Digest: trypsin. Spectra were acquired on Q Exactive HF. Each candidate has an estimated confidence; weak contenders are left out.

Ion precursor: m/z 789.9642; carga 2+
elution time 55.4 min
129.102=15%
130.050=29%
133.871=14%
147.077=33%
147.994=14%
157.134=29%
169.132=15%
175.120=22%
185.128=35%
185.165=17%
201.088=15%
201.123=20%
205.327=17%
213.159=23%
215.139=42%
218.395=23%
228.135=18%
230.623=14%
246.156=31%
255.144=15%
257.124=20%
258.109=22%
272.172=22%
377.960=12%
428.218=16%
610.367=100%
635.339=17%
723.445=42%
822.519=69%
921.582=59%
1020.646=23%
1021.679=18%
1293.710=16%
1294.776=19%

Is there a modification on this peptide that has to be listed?
No, none.

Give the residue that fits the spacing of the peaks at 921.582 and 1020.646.
The difference is 99.064, which corresponds to valine (V), residue mass 99.068.

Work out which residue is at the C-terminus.
Arginine, i.e. R.

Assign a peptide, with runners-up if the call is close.
* ALTGTDVVVIPAGIPR [99%]

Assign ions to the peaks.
{"a2+": 157.13, "y1+": 175.12, "b2+": 185.13, "internal VI-CO": 185.17, "internal VI": 213.16, "internal LT": 215.14, "y2-NH3+": 255.14, "y2+": 272.17, "y6+": 610.37, "y7+": 723.45, "y8+": 822.52, "y9+": 921.58, "y10+": 1020.65}

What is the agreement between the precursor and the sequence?
The error is -0.2 ppm, given a calculated m/z of 789.9643.